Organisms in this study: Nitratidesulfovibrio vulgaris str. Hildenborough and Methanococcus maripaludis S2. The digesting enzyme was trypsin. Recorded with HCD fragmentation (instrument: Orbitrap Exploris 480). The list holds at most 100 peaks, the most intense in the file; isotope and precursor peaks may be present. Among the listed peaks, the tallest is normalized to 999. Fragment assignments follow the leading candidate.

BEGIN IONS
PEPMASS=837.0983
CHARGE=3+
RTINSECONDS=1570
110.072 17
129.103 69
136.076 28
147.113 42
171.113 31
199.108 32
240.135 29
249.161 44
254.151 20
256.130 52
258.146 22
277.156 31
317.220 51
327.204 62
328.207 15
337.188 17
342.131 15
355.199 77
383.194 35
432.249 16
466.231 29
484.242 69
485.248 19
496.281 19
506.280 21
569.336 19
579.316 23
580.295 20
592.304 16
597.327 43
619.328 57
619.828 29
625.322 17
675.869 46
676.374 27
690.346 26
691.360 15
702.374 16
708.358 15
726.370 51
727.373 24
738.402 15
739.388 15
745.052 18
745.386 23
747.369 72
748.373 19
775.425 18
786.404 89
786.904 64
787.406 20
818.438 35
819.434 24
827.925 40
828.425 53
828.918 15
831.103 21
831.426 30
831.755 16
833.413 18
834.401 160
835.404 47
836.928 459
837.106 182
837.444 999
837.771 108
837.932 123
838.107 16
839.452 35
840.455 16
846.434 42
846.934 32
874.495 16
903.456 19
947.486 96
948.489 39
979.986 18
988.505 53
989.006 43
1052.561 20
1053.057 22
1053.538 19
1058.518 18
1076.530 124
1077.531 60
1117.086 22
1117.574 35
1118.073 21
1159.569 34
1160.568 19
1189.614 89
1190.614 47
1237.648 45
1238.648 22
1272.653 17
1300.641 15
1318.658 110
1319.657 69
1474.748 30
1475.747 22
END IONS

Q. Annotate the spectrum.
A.
| m/z | ion |
|---|---|
| 110.072 | imm H |
| 129.103 | y(1)-H2O |
| 136.076 | imm Y |
| 147.113 | y(1) |
| 249.161 | a(2) |
| 258.146 | y(2)-H2O |
| 277.156 | b(2) |
| 342.131 | internal-PED |
| 506.280 | y(8) 2+ |
| 580.295 | b(10) 2+ |
| 619.328 | y(10) 2+ |
| 619.828 | y(10) 2+ iso1 |
| 675.869 | y(11) 2+ |
| 676.374 | y(11) 2+ iso1 |
| 745.052 | y(19) 3+ |
| 745.386 | y(19) 3+ iso1 |
| 775.425 | y(6) |
| 818.438 | b(7) |
| 819.434 | b(7) iso1 |
| 831.103 | precursor-H2O 3+ |
| 831.426 | precursor-NH3 3+ |
| 831.755 | precursor-NH3 3+ iso1 |
| 837.106 | precursor 3+ |
| 846.434 | y(14) 2+ |
| 846.934 | y(14) 2+ iso1 |
| 874.495 | y(7) |
| 903.456 | y(15) 2+ |
| 979.986 | y(17)-NH3 2+ |
| 988.505 | y(17) 2+ |
| 989.006 | y(17) 2+ iso1 |
| 1052.561 | y(18) 2+ |
| 1053.057 | y(18) 2+ iso1 |
| 1053.538 | b(18) 2+ |
| 1117.086 | y(19) 2+ |
| 1117.574 | b(19) 2+ |
| 1118.073 | b(19) 2+ iso1 |
| 1159.569 | b(10) |
| 1160.568 | b(10) iso1 |
| 1237.648 | y(10) |
| 1238.648 | y(10) iso1 |
| 1272.653 | b(11) |

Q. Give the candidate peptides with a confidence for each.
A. YLEKGLNPEDLPEHVEELKEK
Reliability: 90%
Alternatives: none in contention
Likely also present: TPGVEIEISGGGSGNGIK, 2+, precursor 836.44. Ions: b(2) 199.108, b(3) 256.130, y(3) 317.220, b(4) 355.199, b(5) 484.242, b(6) 597.327, b(7) 726.370, y(10) 833.413, b(8) 839.452